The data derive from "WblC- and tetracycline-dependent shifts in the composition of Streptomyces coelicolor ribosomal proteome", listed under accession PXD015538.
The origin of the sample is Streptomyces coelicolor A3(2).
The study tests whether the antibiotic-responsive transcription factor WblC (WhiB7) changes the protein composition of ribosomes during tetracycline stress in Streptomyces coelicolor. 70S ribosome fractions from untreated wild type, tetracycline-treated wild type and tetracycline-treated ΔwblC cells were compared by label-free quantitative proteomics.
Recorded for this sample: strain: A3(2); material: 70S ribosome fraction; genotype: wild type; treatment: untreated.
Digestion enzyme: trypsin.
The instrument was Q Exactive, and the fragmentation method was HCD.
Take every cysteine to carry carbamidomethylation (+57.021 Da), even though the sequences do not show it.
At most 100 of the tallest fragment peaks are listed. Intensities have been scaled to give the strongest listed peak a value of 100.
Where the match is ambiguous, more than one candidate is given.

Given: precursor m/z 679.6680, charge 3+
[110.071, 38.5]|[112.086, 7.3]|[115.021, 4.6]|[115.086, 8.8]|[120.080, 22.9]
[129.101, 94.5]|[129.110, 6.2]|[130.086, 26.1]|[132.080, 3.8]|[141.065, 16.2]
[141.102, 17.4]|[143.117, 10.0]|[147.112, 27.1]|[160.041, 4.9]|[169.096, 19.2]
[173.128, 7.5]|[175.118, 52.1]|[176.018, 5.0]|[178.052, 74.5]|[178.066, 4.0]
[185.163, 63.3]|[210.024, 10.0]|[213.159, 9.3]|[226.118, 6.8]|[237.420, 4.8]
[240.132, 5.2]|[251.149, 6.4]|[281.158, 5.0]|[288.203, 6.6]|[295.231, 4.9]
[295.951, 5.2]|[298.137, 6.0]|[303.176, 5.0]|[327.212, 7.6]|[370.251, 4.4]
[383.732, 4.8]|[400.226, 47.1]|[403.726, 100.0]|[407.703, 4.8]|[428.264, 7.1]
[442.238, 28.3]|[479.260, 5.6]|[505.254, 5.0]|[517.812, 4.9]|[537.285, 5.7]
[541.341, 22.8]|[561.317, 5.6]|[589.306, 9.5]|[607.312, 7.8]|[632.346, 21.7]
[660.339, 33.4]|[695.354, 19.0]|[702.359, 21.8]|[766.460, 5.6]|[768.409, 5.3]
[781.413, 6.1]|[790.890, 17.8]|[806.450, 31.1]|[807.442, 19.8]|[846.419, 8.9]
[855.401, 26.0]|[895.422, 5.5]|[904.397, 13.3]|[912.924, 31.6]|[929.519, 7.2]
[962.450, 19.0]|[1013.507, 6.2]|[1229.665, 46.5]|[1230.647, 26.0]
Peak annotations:
- y1, 175.118
- y2, 303.176
- y3, 400.226
- y4, 537.285
- y6, 695.354
- y8, 895.422
- y14++, 790.890
- y15++, 855.401
- y16++, 912.924
- y17++, 962.450
- b2, 213.159
- b9, 1013.507
- y15-H2O++, 846.419
- y16-NH3++, 904.397
- a2, 185.163
- int. GRI, 327.212
- imm. H, 110.071
- imm. R-NH3, 112.086
Best candidate: LVDEGRITEEEAGTHPQR 99%
Mods: none
Calculated mass: 2035.9923 Da
Error: -5.0 ppm
Matched intensity: 31%
Taxon: Streptomyces coelicolor
Neutral mass: 2035.982 Da